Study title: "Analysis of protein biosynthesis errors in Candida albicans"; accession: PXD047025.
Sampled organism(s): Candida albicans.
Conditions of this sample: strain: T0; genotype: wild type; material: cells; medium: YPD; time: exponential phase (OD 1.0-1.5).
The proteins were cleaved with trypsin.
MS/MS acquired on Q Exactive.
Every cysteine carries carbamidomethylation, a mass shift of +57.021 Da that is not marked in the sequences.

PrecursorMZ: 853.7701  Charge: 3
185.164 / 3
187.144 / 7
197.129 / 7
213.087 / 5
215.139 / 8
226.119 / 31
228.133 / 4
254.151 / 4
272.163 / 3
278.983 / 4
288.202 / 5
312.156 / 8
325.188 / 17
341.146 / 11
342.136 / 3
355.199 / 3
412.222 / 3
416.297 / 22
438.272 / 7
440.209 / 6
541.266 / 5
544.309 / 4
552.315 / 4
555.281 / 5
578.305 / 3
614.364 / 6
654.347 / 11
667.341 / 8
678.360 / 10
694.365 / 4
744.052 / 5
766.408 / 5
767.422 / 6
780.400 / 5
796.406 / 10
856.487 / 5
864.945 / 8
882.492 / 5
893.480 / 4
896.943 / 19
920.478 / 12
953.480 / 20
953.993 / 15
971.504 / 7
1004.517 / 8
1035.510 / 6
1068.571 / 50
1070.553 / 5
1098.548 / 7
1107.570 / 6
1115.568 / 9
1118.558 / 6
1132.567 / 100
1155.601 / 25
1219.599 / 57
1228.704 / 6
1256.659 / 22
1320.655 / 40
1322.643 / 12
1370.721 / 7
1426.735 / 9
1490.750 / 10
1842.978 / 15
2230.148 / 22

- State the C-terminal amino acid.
  Residue: arginine (R).

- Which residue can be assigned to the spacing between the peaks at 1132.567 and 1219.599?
  The separation is 87.032, consistent with serine (S) at residue mass 87.032.

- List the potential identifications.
  LTDPQVINSTGLTSPDEIM[+15.9949]DKLR
Certainty: confident, 99%
Next best: n/a

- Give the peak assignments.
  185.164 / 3 ?
187.144 / 7 a2
197.129 / 7 b2-H2O
213.087 / 5 internal DP
215.139 / 8 b2
226.119 / 31 internal PQ
228.133 / 4 internal QV
254.151 / 4 internal TGL-H2O
272.163 / 3 internal TGL
278.983 / 4 ?
288.202 / 5 y2
312.156 / 8 b3-H2O
325.188 / 17 internal PQV
341.146 / 11 internal DPQ
342.136 / 3 ?
355.199 / 3 ?
412.222 / 3 ?
416.297 / 22 y3
438.272 / 7 internal PQVI
440.209 / 6 ?
541.266 / 5 ?
544.309 / 4 ?
552.315 / 4 internal PQVIN
555.281 / 5 b5
578.305 / 3 ?
614.364 / 6 y5-CH4SO
654.347 / 11 b6
667.341 / 8 ?
678.360 / 10 y5
694.365 / 4 ?
744.052 / 5 y20+++
766.408 / 5 ?
767.422 / 6 b7
780.400 / 5 ?
796.406 / 10 y14++
856.487 / 5 y7-CH4SO
864.945 / 8 y16-CH4SO++
882.492 / 5 ?
893.480 / 4 ?
896.943 / 19 y16++
920.478 / 12 y7
953.480 / 20 y17++
953.993 / 15 ?
971.504 / 7 ?
1004.517 / 8 ?
1035.510 / 6 y8
1068.571 / 50 y9-CH4SO
1070.553 / 5 ?
1098.548 / 7 ?
1107.570 / 6 ?
1115.568 / 9 y20++
1118.558 / 6 ?
1132.567 / 100 y9
1155.601 / 25 y10-CH4SO
1219.599 / 57 y10
1228.704 / 6 ?
1256.659 / 22 ?
1320.655 / 40 y11
1322.643 / 12 ?
1370.721 / 7 ?
1426.735 / 9 ?
1490.750 / 10 y13
1842.978 / 15 ?
2230.148 / 22 y20